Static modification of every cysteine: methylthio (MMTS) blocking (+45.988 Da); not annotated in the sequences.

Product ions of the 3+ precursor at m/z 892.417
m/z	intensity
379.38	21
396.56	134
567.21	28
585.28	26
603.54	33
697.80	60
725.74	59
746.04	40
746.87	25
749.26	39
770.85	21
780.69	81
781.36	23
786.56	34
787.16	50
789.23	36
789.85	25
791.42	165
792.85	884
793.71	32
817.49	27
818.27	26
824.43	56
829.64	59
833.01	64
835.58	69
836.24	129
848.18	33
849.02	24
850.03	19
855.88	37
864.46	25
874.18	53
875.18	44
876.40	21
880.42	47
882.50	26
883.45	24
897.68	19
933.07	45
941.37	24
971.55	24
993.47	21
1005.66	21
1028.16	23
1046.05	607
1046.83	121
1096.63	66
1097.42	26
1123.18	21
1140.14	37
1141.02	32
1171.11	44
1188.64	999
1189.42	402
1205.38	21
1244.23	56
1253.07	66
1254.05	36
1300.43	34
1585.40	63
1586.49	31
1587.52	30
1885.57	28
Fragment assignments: y7 = 791.42, y7 2+ = 396.56, y14 2+ = 746.04, y18 2+ = 933.07, y20 2+ = 1046.05, y21 2+ = 1096.63, y22 2+ = 1140.14, y23 2+ = 1188.64, y23 3+ = 792.85, y24 2+ = 1253.07, b6 = 585.28, b9 = 882.50, y15-H2O 2+ = 780.69, b6-H2O = 567.21, b9-H2O = 864.46
ID: VAEPSTPEAESSPSTPDSDPPKHAEL
Estimated confidence: 99%
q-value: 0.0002
Protein match: Hypoxia up-regulated protein 1 (BEMITA_LOCUS5271, A0A9P0A9G0)
Protein positions: 942-967
Taxon: Bemisia tabaci
Precursor neutral mass: 2674.229 Da

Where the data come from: In terms of species, the sample is from Bemisia tabaci. Sample details: material: whole adult insects; medium: cotton seedlings. Proteins were subjected to digestion with trypsin. Mass spectrometer used: LTQ Orbitrap Velos. Fragments were measured at unit resolution, so match them within 0.5 m/z.